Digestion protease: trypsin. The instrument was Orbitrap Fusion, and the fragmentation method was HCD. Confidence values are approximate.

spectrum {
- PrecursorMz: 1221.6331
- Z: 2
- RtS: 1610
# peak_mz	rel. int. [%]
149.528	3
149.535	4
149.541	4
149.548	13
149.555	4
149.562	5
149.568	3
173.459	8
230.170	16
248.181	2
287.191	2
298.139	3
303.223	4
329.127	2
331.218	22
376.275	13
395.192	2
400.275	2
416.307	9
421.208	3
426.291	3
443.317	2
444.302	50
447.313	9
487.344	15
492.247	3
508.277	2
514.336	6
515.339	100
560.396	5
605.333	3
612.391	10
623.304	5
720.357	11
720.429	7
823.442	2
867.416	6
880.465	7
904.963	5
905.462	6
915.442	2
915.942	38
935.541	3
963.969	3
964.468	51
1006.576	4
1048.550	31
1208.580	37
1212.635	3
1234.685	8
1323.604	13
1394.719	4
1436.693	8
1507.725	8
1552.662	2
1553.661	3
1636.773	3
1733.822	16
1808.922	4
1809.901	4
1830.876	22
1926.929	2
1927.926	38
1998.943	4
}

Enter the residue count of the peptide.
Residue count: 18.

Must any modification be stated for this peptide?
Yes, it is modified: a TMT 6/10/11-plex tag on the N-terminus, carbamidomethylation on C11, carbamidomethylation on C14, carbamidomethylation on C15 and a TMT 6/10/11-plex tag on K18.

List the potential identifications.
(+229.16)-TLAPPPEALDC(+57.02)PAC(+57.02)C(+57.02)LAK(+229.16)
Certainty: 99%

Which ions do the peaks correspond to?
- 376.275: y(1)
- 447.313: y(2)
- 560.396: y(3)
- 720.429: y(4)
- 880.465: y(5)
- 1048.550: y(7)
- 1208.580: y(8)
- 1323.604: y(9)
- 1436.693: y(10)
- 1507.725: y(11)
- 1636.773: y(12)
- 1733.822: y(13)
- 867.416: y(13)²⁺
- 1830.876: y(14)
- 915.942: y(14)²⁺
- 1927.926: y(15)
- 964.468: y(15)²⁺
- 331.218: b(1)
- 444.302: b(2)
- 515.339: b(3)
- 612.391: b(4)
- 935.541: b(7)
- 1006.576: b(8)
- 1234.685: b(10)
- 1394.719: b(11)
- 426.291: b(2)-H2O
- 303.223: a(1)
- 416.307: a(2)
- 487.344: a(3)
- 1212.635: precursor-H2O²⁺
- 298.139: internal PEA
- 329.127: internal C(+57.02)PA
- 395.192: internal PPEA
- 421.208: internal PPPE
- 492.247: internal PPPEA
- 508.277: internal PPEAL
- 605.333: internal PPPEAL
- 623.304: internal PPEALD
- 230.170: tag ion

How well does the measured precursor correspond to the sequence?
m/z (calc) = 1221.6334; error = -0.2 ppm.

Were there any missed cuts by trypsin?
No site was missed.

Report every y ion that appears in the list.
y1, y2, y3, y4, y5, y7, y8, y9, y10, y11, y12, y13, y14 and y15.